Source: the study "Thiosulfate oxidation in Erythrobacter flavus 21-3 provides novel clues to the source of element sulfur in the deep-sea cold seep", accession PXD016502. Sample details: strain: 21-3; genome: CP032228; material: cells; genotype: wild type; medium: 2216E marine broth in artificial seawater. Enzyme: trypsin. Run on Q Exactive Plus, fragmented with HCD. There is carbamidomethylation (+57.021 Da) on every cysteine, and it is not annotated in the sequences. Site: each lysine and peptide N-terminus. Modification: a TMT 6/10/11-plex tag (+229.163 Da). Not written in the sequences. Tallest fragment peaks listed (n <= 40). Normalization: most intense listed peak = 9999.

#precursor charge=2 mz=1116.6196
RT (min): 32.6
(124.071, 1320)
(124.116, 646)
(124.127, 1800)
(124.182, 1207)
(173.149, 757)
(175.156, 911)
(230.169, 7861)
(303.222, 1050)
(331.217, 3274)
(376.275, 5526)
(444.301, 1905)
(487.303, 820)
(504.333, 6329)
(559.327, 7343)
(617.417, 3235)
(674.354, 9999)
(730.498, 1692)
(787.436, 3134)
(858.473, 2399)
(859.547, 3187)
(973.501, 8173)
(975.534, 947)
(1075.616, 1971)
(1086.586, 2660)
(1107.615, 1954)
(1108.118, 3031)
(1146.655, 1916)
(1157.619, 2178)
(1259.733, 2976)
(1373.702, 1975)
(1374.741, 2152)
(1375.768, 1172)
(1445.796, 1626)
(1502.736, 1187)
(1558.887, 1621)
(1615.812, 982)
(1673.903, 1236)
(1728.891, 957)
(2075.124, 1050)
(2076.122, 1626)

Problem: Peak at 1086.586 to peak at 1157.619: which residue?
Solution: Delta = 71.033; match: alanine (A) (residue mass 71.037).

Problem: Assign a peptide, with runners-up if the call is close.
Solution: TLDDLADLATDELIQK (almost certain, 99%)

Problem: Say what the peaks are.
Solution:
674.35  b4
973.50  b7
230.17  intact tag
559.33  b3
504.33  y2
376.28  y1
331.22  b1
617.42  y3
859.55  y5
787.44  b5
1108.12  precursor-NH3^2+
1259.73  y9
1086.59  b8
858.47  b6
1157.62  b9
1373.70  b11
1075.62  y7
1107.62  precursor-H2O^2+
1146.66  y8
444.30  b2
730.50  y4
1445.80  y11
1558.89  y12
1673.90  y13
1502.74  b12
303.22  a1
1615.81  b13
1728.89  b14
487.30  y2-NH3

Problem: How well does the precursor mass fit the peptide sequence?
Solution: Calc. m/z 1116.6224, error -2.5 ppm.

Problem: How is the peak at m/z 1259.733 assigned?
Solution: Peak at m/z 1259.733, assigned y9: the last 9 residues (LATDELIQK), charge 1+.

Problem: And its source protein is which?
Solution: Transcription termination/antitermination protein NusA (nusA, A0A5P6NGH8), residues 461 to 476.